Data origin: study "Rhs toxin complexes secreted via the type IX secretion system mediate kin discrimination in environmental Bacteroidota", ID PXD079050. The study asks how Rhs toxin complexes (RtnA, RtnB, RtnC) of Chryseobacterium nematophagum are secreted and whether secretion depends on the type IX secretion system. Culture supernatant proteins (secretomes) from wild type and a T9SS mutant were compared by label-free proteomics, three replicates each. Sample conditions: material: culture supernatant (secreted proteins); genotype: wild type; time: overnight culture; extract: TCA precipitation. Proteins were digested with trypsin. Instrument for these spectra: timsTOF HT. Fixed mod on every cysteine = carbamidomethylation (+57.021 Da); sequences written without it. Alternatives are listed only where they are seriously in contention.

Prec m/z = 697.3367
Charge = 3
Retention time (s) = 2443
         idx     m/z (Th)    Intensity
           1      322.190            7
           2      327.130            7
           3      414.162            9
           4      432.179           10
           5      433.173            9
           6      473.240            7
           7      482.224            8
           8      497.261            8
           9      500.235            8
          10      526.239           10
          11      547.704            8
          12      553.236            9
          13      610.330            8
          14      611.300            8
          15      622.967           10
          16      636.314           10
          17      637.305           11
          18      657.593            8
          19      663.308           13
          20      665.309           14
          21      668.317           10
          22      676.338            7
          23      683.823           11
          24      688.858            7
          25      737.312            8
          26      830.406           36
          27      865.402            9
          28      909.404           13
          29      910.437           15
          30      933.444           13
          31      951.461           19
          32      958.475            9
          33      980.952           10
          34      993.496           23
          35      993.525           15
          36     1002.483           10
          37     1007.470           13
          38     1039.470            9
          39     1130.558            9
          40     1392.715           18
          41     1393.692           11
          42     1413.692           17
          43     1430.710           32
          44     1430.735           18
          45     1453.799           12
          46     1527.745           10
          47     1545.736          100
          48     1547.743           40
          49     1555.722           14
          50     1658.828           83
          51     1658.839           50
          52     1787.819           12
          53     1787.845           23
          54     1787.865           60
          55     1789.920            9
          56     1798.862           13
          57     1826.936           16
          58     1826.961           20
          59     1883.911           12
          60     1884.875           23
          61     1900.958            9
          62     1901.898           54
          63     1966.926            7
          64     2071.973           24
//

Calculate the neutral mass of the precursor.
Neutral mass = 3 × (m/z − 1.00728) = 2088.988 Da.

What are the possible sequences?
STNEIDQTAHPFIYYYK
How sure: 0.99

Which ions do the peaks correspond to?
ion	m/z
y3	473.240
y4	636.314
y7	993.496
y7++	497.261
y8	1130.558
y11	1430.710
y12	1545.736
y13	1658.828
y14	1787.865
y15	1901.898
y15++	951.461
b4	432.179
y11-NH3	1413.692
y12-H2O	1527.745
y15-H2O	1883.911
y15-NH3	1884.875
b4-H2O	414.162

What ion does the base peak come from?
The peak at m/z 1545.736 belongs to y12, i.e. the last 12 residues (DQTAHPFIYYYK), charge 1+.

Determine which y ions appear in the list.
y3, y4, y7, y8, y11, y12, y13, y14 and y15.